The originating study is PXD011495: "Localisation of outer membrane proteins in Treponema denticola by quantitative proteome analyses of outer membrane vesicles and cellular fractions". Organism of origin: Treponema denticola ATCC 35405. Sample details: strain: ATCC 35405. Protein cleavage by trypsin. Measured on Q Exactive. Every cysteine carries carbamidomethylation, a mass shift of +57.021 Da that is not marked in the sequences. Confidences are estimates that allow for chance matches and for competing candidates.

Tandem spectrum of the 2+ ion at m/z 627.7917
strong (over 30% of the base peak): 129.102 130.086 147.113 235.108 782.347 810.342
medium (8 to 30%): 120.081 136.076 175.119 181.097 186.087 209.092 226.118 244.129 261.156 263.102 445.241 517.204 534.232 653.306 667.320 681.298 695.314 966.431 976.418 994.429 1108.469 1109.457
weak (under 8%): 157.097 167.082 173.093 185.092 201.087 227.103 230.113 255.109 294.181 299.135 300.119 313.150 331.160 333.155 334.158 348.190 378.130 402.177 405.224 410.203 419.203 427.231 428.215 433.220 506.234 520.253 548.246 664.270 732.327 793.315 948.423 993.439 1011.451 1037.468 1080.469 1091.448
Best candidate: DFDRFEPSNK [firm]
Mods: none | Chemical formula: C55H79N15O19 | Calculated mass: 1253.5677 Da | Cleavages seen: 8 of 9 | Protein match: Uncharacterized protein (TDE_1642, Q73M67) | Organism: Treponema denticola | Observed mass: 1253.569 Da
Peak annotations: 120.081 (Imm-F); 129.102 (y(1)-H2O); 130.086 (y(1)-NH3); 147.113 (y(1)); 157.097 (internal-PS-CO); 167.082 (internal-PS-H2O); 185.092 (internal-PS); 209.092 (internal-EP-H2O); 227.103 (internal-EP); 235.108 (a(2)); 244.129 (y(2)-NH3); 261.156 (y(2)); 263.102 (b(2)); 299.135 (internal-PSN); 331.160 (y(3)-NH3); 348.190 (y(3)); 378.130 (b(3)); 419.203 (internal-FDR); 427.231 (y(4)-H2O); 428.215 (y(4)-NH3); 433.220 (internal-RFE); 445.241 (y(4)); 506.234 (a(4)); 517.204 (b(4)-NH3); 534.232 (b(4)); 548.246 (internal-DRFE); 653.306 (a(5)); 664.270 (b(5)-NH3); 681.298 (b(5)); 782.347 (a(6)); 793.315 (b(6)-NH3); 810.342 (b(6)); 966.431 (a(8)); 976.418 (b(8)-H2O); 994.429 (b(8)); 1080.469 (a(9)); 1091.448 (b(9)-NH3); 1108.469 (b(9))